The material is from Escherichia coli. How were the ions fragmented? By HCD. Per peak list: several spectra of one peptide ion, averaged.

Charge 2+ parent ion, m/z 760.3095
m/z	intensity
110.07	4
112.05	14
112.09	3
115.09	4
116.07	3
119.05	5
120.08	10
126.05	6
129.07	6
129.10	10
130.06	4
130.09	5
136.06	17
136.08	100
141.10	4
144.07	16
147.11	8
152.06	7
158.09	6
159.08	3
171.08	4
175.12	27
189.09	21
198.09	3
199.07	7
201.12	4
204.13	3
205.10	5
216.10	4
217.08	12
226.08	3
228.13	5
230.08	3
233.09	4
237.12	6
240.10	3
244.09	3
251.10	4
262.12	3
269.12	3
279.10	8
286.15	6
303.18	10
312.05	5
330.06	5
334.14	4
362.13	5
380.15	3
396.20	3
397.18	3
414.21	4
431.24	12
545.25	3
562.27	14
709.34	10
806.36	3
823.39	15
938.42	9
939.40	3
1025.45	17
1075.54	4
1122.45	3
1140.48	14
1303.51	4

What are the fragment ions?
136.08: imm Y; 175.12: y1; 189.09: a2; 1025.45: y8; 823.39: y6; 1140.48: y9; 562.27: y4; 431.24: y3; 217.08: b2; 120.08: imm F; 303.18: y2; 709.34: y5; 938.42: y7; 279.10: int. YD; 199.07: b2-H2O; 158.09: y1-NH3; 286.15: y2-NH3; 362.13: b3-H2O; 414.21: y3-NH3; 251.10: int. YD-CO; 806.36: y6-NH3; 1122.45: y9-H2O; 545.25: y4-NH3; 262.12: int. NF; 939.40: y7 M+1; 230.08: int. DN; 112.09: imm R-NH3

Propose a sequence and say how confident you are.
DTYDSDNFMQQR
Confidence in the match: confident, 99%